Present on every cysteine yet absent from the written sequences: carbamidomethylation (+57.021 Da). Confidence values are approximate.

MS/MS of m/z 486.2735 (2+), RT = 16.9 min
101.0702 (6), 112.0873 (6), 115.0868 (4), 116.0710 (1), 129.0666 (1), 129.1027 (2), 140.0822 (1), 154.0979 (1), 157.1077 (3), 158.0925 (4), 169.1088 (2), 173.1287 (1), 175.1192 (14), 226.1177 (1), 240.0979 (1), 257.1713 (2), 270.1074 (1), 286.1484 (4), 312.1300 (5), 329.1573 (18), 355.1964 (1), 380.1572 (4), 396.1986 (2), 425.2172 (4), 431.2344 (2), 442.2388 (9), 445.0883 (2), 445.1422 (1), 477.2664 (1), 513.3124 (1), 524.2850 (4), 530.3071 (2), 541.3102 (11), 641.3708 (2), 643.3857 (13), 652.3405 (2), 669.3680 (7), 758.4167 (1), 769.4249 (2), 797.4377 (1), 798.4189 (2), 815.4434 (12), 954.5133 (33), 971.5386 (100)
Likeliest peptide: RGDIVQQR [99%]
Formula: C39H70N16O13; Mass error: +1.7 ppm; Matched intensity: 78%; From protein: TldD/PmbA family protein (FUT82_12645, A0A0B7GX77); Neutral mass: 970.532 Da; Order taken from the database: none
Assigned peaks: 101.0702 imm. Q, 112.0873 imm. R-NH3, 157.1077 y(1)-H2O, 158.0925 y(1)-NH3, 175.1192 y(1), 286.1484 y(2)-NH3, 312.1300 b(3)-NH3, 329.1573 b(3), 425.2172 b(4)-NH3, 431.2344 y(3), 442.2388 b(4), 477.2664 parent-H2O²⁺, 513.3124 a(5), 524.2850 b(5)-NH3, 530.3071 y(4), 541.3102 b(5), 641.3708 a(6), 643.3857 y(5), 652.3405 b(6)-NH3, 669.3680 b(6), 758.4167 y(6), 797.4377 b(7), 798.4189 y(7)-NH3, 815.4434 y(7), 971.5386 parent

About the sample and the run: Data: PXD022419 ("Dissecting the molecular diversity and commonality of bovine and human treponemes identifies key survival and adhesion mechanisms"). Recorded for this sample: material: cell pellet. Digestion was done with trypsin. Spectrometer: Q Exactive.